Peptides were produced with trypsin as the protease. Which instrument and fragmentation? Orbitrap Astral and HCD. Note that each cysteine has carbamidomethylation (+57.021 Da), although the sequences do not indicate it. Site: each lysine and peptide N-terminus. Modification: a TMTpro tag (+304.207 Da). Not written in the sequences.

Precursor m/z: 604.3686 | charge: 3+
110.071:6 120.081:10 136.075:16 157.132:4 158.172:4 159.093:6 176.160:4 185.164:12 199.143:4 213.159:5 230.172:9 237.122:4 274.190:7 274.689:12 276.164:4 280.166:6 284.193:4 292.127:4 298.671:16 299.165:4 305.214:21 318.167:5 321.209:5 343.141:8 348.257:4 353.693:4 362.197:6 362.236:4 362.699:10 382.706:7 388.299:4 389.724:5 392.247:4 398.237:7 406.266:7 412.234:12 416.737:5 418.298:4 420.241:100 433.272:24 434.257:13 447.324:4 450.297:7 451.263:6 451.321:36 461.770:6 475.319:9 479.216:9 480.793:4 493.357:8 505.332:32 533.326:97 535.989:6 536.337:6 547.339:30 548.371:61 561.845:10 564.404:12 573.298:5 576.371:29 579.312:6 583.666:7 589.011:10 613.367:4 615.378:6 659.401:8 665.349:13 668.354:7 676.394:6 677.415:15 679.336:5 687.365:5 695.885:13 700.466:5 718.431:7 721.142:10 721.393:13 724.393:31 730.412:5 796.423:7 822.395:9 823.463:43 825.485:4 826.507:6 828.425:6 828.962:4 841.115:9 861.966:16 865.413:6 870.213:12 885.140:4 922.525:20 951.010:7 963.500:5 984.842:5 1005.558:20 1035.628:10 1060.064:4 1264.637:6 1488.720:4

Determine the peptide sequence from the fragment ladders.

Precursor: m/z 604.3686; charge: 3+; neutral mass: 1810.084 Da.

The y ladder begins at 19.018 (water plus a proton) and is read from the C-terminus:
y1 451.321: +432.303 = K(+304.21)
y2 548.371: +97.050 = P
y3 677.415: +129.044 = E
From the end of the y ladder to the whole peptide (MH+): 1133.68 = an unassigned stretch

Start at 1.007 (a proton) and follow the b series from the N-terminus:
b1 433.272: +432.265 = Q with the terminal +304.21
b3 724.393: +291.121 = a gap consistent with Q + Y
b4 823.463: +99.070 = V
b5 922.525: +99.062 = V

The complement of y 677.415 lies 212.16 from b 922.525: a gap consistent with L/I + V

From these steps alone: Q{291.121}VV{212.16}EPK.

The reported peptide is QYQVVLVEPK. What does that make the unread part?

YQ weighs 291.122, for the gap of 291.121.
LV weighs 212.152, for the gap of 212.16.
Peptide mass: 1810.085 Da (calculated).

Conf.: near certain, 99%
Assignments:
- 548.371: y2
- 823.463: b4
- 451.321: y1
- 724.393: b3
- 433.272: b1
- 305.214: whole tag
- 922.525: b5
- 136.075: immonium Y
- 677.415: y3
- 274.689: y2 2+
- 659.401: y3-H2O
- 579.312: b2-NH3